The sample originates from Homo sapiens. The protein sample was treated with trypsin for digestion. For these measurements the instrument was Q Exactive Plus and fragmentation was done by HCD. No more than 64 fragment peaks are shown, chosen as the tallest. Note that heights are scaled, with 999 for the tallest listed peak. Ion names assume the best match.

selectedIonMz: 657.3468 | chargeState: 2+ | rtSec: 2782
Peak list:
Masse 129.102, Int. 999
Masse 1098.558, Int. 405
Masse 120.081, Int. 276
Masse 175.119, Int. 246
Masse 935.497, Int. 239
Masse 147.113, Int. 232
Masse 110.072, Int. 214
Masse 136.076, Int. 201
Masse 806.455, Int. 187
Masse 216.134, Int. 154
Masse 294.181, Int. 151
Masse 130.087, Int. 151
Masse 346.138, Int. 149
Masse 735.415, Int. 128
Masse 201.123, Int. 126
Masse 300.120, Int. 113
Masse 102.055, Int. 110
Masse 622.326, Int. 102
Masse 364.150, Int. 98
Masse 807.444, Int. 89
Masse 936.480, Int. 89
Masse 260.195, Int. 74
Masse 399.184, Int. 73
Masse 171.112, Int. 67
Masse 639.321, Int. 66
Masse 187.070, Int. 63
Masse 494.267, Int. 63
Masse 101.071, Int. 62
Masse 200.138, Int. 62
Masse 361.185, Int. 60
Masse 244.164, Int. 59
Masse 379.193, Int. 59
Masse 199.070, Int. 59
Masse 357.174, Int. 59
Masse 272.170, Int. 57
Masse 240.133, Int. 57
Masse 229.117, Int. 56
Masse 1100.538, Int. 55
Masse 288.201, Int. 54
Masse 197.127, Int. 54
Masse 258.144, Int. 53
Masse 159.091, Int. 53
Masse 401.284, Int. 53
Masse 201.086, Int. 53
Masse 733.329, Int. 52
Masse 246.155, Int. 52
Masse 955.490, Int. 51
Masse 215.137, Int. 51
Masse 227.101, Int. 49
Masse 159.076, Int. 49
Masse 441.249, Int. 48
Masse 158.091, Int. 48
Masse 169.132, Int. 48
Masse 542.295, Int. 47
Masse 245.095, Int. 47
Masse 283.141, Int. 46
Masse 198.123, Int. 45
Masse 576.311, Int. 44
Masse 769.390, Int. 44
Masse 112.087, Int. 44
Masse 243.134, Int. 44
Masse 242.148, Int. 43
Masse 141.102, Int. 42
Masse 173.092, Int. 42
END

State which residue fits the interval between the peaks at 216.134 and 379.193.
The observed gap, 163.059, agrees with the residue mass of tyrosine (Y), 163.063.

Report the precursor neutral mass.
1312.679 Da, where the mass equals 2 times (m/z − 1.00728).

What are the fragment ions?
175.119,y1
246.155,y2
494.267,y4
622.326,y5
735.415,y6
806.455,y7
935.497,y8
1098.558,y9
216.134,b2
379.193,b3
158.091,y1-NH3
198.123,b2-H2O
361.185,b3-H2O
346.138,int YEA-H2O
364.150,int YEA
101.071,Imm-Q
102.055,Imm-E
112.087,Imm-R-NH3
120.081,Imm-F
136.076,Imm-Y

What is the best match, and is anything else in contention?
SKYEALQTFAR (confident, 99%)

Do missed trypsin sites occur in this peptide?
The sequence shows 1: after K2.

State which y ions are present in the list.
y1, y2, y4, y5, y6, y7, y8 and y9.